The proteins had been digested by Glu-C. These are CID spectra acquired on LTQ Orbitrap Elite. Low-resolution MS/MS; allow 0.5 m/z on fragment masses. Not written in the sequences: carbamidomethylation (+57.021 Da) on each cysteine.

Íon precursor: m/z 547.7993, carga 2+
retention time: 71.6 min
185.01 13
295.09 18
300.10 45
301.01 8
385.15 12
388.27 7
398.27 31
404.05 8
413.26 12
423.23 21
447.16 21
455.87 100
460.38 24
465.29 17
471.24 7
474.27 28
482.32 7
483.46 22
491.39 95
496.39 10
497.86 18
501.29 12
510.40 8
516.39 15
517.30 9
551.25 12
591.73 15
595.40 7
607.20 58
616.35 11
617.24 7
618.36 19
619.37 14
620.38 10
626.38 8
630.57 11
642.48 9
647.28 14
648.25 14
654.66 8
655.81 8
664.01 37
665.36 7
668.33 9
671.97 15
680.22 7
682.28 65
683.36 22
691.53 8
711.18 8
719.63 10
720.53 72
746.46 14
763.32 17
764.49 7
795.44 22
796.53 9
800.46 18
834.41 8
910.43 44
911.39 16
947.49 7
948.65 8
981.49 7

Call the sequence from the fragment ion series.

The precursor at m/z 547.7993 with charge 2+ has a neutral mass of 1093.584 Da.

y series, reading in from the C-terminus, initial value water plus a proton (19.018):
y2 295.09: +276.07 = maybe E + F, or E + M(+15.99), or L/I + Y; order not shown
y3 423.23: +128.14 = K/Q
y4 551.25: +128.02 = K/Q
y5 682.28: +131.03 = M
y6 795.44: +113.16 = L/I
y7 910.43: +114.99 = D
y8 981.49: +71.06 = A
Spacing between the final y ion and MH+: 113.10 = L/I

The b ladder begins at 1.007 (a proton) and is read from the N-terminus:
b2 185.01: +184.00 = maybe A + L/I, or P + S; order not shown
b3 300.10: +115.09 = D
b4 413.26: +113.16 = L/I
b(n) 800.46: +387.20 = a stretch of undetermined residues
b(n) 947.49: +147.03 = F
Beyond the last b ion, up to the whole peptide (MH+, less water): 129.09 = E

Assigned peptide LADLMKKFE, theoretical mass 1093.584 Da. The ladders do not distinguish L from I or K from Q.

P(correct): 0.99
Fragment matches: {"b2": 185.01, "y2": 295.09, "b3": 300.10, "y6²⁺": 398.27, "b4": 413.26, "y3": 423.23, "y7²⁺": 455.87, "y8-H2O²⁺": 482.32, "y8²⁺": 491.39, "y4": 551.25, "y5-NH3": 665.36, "y5": 682.28, "y5 isotope": 683.36, "y6": 795.44, "y6 isotope": 796.53, "b7": 800.46, "y7": 910.43, "y7 isotope": 911.39, "b8": 947.49, "y8": 981.49}